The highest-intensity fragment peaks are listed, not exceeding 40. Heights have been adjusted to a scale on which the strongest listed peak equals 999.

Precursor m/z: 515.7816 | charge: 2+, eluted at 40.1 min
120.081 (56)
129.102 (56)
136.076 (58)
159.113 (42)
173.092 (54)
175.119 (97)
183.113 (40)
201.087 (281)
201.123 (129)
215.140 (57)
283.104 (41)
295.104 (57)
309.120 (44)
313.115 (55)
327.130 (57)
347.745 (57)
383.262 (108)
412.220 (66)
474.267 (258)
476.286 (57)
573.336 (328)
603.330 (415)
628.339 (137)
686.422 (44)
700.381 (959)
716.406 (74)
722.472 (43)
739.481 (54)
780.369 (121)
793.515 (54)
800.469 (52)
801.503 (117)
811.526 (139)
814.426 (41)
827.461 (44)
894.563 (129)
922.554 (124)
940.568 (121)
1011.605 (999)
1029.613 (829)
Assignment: ETNIVAVER
Match confidence: 0.90
Next best: nothing close
Chemical formula: C43H75N13O16
Theoretical neutral mass: 1029.5455 Da
Explained intensity: 15%
Bond coverage: 6 of 8
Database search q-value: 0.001
Order not fixed by the main ion series: E1-T2, V7-E8
Peak identities: 175.119 [y1]; 327.130 [b3-H2O]; 474.267 [y4]; 573.336 [y5]; 628.339 [b6]; 686.422 [y6]; 800.469 [y7]

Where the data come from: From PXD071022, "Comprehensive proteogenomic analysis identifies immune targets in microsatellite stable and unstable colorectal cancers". The material is from Homo sapiens. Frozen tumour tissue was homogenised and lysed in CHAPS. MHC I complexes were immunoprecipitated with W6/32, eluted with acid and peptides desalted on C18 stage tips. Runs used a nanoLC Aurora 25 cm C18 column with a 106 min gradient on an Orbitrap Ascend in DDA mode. Experimental condition: material: primary tumor tissue (colon); clinical group: colorectal adenocarcinoma; extract: HLA class I peptides (W6/32 immunoprecipitation). Digestion protocol: none (no protease). Acquired on Orbitrap Ascend.